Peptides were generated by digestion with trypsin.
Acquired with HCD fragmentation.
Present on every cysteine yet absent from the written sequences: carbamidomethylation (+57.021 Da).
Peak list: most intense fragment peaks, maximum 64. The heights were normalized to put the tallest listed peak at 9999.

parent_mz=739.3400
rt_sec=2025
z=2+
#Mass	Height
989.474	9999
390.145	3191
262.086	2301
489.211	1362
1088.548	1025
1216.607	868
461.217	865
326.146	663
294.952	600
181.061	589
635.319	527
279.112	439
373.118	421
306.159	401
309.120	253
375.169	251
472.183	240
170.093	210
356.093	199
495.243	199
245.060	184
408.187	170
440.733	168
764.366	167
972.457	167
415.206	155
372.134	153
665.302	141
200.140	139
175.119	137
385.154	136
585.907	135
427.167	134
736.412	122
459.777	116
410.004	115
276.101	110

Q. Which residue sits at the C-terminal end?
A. R, that is, arginine.

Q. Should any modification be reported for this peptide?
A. Yes, list oxidation on M2.

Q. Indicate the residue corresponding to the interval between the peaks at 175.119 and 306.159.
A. Gap 131.040: methionine (M), residue mass 131.040.

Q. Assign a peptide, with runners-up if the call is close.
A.
#1 NM(ox)QVPQESLEMR: very strong

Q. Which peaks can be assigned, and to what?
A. 989.474 [y8], 390.145 [b3], 262.086 [b2], 489.211 [b4], 1088.548 [y9], 1216.607 [y10], 461.217 [a4], 326.146 [b3-CH4SO], 635.319 [y5], 373.118 [b3-NH3], 306.159 [y2], 375.169 [int(M(ox)QV)], 472.183 [b4-NH3], 495.243 [y8^2], 245.060 [b2-NH3], 764.366 [y6], 972.457 [y8-NH3], 372.134 [b3-H2O], 175.119 [y1], 276.101 [int(M(ox)Q)]

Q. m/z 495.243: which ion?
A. m/z 495.243 represents y8^2, namely the last 8 residues (PQESLEMR), charge 2+.

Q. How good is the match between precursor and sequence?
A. The error is -3.1 ppm, given a calculated m/z of 739.3423.

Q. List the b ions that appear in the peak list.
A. b2, b3 and b4.

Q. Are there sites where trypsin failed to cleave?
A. Missed cleavages: none.